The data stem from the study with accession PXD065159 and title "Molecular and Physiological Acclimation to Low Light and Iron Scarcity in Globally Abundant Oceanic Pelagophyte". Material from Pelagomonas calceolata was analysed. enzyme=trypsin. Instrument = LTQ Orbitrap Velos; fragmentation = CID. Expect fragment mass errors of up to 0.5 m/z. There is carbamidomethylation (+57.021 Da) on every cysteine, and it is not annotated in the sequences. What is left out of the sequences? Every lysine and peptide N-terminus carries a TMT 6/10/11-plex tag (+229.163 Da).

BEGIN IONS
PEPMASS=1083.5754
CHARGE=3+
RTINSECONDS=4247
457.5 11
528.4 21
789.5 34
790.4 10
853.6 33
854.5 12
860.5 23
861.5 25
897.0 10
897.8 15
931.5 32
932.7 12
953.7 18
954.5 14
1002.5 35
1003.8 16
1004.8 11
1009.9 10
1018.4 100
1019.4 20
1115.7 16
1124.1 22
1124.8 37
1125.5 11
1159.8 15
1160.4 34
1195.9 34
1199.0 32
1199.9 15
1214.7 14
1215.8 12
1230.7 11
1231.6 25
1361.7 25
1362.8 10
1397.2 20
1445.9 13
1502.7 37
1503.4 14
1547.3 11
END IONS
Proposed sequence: NLAPLDRPESLGGATALEVLAAAGGAQDDAR, probability 0.90
Molecular formula: C135[13C]4H231N40[15N]O48 | Precursor mass error: +1.4 ppm | Intensity explained: 64% | Bond coverage: 12 of 30 | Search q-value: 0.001 | Protein match: DNA damage-binding protein 1 (PECAL_3P18210, A0A8J2SGG8) | Organism: Pelagomonas calceolata | Residues whose order the peaks leave open: N1-A3, P4-D6, R7-T15, G24-D29, A30-R31
Labelled peaks:
mz,ion
457.5,b(2) or y(10)-H2O++
528.4,b(3)
789.5,y(8)
790.4,y(8) isotope
853.6,b(6)
854.5,b(6) isotope
860.5,y(9)
861.5,b(15)++
897.0,b(16)++
931.5,y(10)
932.7,y(10) isotope
953.7,b(17)++
1002.5,y(11)
1018.4,b(18)++
1115.7,y(12)
1124.1,b(20)++
1159.8,b(21)++
1199.0,y(25)++
1214.7,y(13)
1215.8,y(13) isotope
1230.7,b(23)++
1361.7,y(28)++
1502.7,b(29)++